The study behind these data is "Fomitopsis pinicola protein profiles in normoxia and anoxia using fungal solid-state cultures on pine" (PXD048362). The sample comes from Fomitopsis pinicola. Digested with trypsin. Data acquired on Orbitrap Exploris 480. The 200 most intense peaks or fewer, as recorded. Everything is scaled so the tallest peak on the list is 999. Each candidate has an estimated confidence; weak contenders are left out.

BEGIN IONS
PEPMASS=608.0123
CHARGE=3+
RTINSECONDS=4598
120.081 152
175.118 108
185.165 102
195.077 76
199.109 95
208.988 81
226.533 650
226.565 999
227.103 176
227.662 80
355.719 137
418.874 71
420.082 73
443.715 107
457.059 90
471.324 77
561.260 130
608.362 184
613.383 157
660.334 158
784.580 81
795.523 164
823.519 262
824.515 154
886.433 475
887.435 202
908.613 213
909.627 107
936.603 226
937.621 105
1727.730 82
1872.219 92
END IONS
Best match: VRPFLPILPEVSSPDR
Confidence in the match: probable, 90%
Modified residues: none | Molecular formula: C84H136N22O23 | Calculated mass: 1821.0149 Da | Precursor error: +0.1 ppm | Share of listed intensity explained: 45% | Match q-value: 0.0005 | Observed mass: 1821.015 Da | Peptide ends: one end was not made by the enzyme | Order taken from the database: V1-L5, P9-E10, S12-D15
Fragment assignments: 120.08 -> b2-NH3++ | 175.12 -> y1 | 355.72 -> b6++ | 443.72 -> y8++ | 561.26 -> y5 | 613.38 -> b5 | 660.33 -> y6 | 795.52 -> a7 | 823.52 -> b7 | 824.52 -> b7 M+1 | 886.43 -> y8 | 887.44 -> y8 M+1 | 908.61 -> a8 | 936.60 -> b8